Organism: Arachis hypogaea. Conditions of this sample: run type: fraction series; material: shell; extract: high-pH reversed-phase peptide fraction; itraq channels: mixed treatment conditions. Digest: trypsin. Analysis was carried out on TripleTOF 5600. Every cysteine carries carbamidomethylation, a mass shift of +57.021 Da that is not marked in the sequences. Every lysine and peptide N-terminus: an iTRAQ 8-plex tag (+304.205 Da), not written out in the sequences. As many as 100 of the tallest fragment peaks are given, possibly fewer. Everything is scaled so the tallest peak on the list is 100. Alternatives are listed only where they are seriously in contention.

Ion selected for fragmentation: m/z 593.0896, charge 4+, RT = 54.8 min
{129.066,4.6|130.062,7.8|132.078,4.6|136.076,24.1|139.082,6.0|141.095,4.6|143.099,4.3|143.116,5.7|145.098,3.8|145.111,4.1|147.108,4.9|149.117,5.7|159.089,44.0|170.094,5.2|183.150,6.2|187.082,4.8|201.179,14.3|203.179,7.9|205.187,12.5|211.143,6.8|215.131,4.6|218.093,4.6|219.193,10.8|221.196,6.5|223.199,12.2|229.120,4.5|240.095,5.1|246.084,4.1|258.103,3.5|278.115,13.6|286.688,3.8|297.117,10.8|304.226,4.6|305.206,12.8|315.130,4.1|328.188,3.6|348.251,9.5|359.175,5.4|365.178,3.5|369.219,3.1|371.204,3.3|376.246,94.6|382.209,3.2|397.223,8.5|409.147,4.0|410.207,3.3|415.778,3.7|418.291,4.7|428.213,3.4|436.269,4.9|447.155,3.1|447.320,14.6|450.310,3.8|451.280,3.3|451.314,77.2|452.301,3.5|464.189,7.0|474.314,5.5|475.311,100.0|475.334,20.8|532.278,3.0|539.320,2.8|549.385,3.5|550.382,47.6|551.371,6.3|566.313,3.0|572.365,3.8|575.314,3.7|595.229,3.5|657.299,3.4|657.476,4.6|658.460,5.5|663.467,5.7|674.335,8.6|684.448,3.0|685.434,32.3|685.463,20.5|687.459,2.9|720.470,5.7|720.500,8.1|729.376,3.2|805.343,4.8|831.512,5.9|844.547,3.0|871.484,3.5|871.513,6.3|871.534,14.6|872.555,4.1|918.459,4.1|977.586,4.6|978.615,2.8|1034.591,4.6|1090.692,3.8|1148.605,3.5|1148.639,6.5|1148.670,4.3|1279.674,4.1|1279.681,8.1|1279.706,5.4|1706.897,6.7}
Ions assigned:
| m/z | ion |
|---|---|
| 475.311 | b2 |
| 376.246 | b1 |
| 451.314 | y1 |
| 550.382 | y2 |
| 159.089 | imm(W) |
| 136.076 | imm(Y) |
| 685.463 | b4 |
| 447.320 | a2 |
| 871.534 | b5 |
| 297.117 | EQG-H2O internal |
| 348.251 | a1 |
| 397.223 | PLW internal |
| 720.500 | y4 |
| 1279.681 | b8 |
| 464.189 | WYN internal |
| 211.143 | PL internal |
| 1706.897 | b12 |
| 1148.639 | b7 |
| 183.150 | PL-CO internal |
| 831.512 | y5-NH3 |
| 663.467 | y3 |
| 359.175 | NMI internal |
| 977.586 | y6 |
| 1034.591 | b6 |
| 315.130 | EQG internal |
| 1090.692 | y7 |
| 572.365 | b3 |
| 595.229 | WYNM internal |
| 428.213 | IEQG internal |
Shortlist:
* AVPLWYNMIEQGLVK (prob. 99%)
Mods: only the fixed ones
Calculated monoisotopic mass: 2368.3438 Da
Explained intensity: 58%
Bond coverage: 13 of 14
Residues the ladder does not order: E10-Q11